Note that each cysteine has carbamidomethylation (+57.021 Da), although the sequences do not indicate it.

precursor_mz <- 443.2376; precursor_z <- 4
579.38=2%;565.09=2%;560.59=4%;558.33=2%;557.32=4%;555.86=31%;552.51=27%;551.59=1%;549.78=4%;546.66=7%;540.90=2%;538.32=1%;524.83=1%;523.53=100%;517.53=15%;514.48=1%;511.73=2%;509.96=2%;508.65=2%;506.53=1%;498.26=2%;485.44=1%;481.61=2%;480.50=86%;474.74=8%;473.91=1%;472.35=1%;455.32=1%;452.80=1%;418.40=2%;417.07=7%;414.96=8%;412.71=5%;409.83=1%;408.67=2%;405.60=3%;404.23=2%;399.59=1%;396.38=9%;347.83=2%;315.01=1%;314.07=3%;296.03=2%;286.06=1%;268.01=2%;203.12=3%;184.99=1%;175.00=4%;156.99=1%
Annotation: 557.32 y5; 347.83 y6++ +H; 396.38 y7++ +P; 509.96 y9++ +NI; 560.59 y10++ +T; 480.50 y12+++ +YR; 523.53 y13+++ +E; 552.51 y14+++ +S; 203.12 b2 +DS; 517.53 y13-H2O+++; 314.07 b3-H2O; 175.00 a2; 474.74 y12-NH3+++ or y12-H2O+++; 558.33 y5 M+1
Proposed sequence: DSEYRTNIPHIRVIG (prob. 0.99)
Mods: none
Formula: C77H124N24O24
Theoretical neutral mass: 1768.9220 Da
Intensity explained: 72%
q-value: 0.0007
Source protein: Dihydrolipoyl dehydrogenase, mitochondrial (dld1, O00087)
Location: 342-356
Organism: Schizosaccharomyces pombe

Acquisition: The sample originates from Schizosaccharomyces pombe OY26. Sample conditions: strain: oy26; material: whole cell lysate; extract: in-gel digest with AspN. Enzyme: Asp-N. Precursors were fragmented using CID; instrument: LTQ Orbitrap Elite. Fragment masses are of low resolution, good to about 0.5 m/z.